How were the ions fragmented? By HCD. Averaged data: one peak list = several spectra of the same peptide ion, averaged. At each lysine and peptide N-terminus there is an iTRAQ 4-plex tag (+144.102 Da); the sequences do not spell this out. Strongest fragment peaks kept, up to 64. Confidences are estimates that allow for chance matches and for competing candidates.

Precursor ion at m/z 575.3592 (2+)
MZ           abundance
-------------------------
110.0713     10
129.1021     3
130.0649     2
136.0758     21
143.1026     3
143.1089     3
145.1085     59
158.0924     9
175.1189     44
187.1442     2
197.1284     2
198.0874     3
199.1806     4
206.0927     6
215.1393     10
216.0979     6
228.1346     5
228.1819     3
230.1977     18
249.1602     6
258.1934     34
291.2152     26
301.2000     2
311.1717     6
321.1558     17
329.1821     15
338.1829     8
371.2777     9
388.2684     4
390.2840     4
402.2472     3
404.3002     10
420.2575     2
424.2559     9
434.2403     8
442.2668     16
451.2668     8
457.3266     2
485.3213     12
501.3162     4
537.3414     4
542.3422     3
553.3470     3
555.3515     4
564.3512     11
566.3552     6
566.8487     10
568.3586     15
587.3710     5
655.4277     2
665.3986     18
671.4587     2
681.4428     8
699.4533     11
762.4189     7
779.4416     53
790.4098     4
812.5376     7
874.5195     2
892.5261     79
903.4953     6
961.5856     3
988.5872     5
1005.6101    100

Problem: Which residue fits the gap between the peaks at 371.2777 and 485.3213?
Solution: Difference 114.0436, in line with asparagine (N) (residue mass 114.0429).

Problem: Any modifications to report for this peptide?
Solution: Negative.

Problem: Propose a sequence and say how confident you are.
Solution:
1) LINTLLYR, 99%

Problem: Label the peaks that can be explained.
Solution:
  136.0758 imm Y
  145.1085 whole tag
  158.0924 y1-NH3
  175.1189 y1
  187.1442 internal TL-CO
  197.1284 internal TL-H2O
  198.0874 internal NT-H2O
  215.1393 internal TL
  216.0979 internal NT
  228.1346 internal IN
  230.1977 a1
  258.1934 b1
  311.1717 internal INT-H2O
  321.1558 y2-NH3
  329.1821 internal INT
  338.1829 y2
  371.2777 b2
  434.2403 y3-NH3
  442.2668 internal INTL
  451.2668 y3
  457.3266 a3
  485.3213 b3
  564.3512 y4
  566.3552 precursor-H2O^2
  566.8487 precursor-NH3^2
  568.3586 b4-H2O
  665.3986 y5
  671.4587 a5
  681.4428 b5-H2O
  699.4533 b5
  762.4189 y6-NH3
  779.4416 y6
  812.5376 b6
  874.5195 y7-H2O
  892.5261 y7

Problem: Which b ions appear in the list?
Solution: b1, b2, b3, b5 and b6.